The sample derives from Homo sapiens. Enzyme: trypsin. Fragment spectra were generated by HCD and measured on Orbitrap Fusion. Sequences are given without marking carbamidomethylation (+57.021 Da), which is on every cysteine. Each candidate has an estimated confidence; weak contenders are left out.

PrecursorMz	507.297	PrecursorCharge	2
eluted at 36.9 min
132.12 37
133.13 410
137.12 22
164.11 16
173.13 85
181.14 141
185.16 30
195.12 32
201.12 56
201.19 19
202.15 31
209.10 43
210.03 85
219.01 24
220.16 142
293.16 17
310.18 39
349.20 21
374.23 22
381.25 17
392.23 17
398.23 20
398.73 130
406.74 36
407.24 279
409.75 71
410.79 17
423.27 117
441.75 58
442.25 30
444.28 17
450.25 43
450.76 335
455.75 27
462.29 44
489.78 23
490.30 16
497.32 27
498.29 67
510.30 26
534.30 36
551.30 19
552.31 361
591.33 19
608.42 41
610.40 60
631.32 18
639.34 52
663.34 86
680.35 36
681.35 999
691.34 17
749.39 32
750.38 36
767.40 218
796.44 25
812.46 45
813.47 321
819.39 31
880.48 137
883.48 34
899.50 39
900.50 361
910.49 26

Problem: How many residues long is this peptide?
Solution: Number of residues: 8.

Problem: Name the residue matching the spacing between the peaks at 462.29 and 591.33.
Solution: The separation is 129.04, consistent with glutamate (E) at residue mass 129.04.

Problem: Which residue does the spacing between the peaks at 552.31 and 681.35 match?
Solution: Here the gap is 129.04, a match for glutamate (E) with its residue mass of 129.04.

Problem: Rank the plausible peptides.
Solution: LSK[+4.0251]EEIER[+6.0201]
ID confidence: 99%

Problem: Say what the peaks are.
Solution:
y1-NH3: 164.11
a2: 173.13
y1: 181.14
b2: 201.12
int. SK[+4.0251]-H2O: 202.15
int. SK[+4.0251]: 220.16
y2-NH3: 293.16
y2: 310.18
int. SK[+4.0251]E: 349.20
y6-NH3++: 398.73
y6++: 407.24
y3: 423.27
y7-H2O++: 441.75
y7-NH3++: 442.25
b4-H2O: 444.28
y7++: 450.76
b4: 462.29
parent-H2O++: 498.29
y4-H2O: 534.30
y4: 552.31
b5: 591.33
y5-H2O: 663.34
y5: 681.35
y6-NH3: 796.44
y6: 813.47
y7-NH3: 883.48
y7: 900.50

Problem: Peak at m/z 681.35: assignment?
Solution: The annotation at m/z 681.35 is y5, which stands for the last 5 residues (EEIER), charge 1+.

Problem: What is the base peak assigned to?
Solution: m/z 681.35 is identified as y5, representing the last 5 residues (EEIER), charge 1+.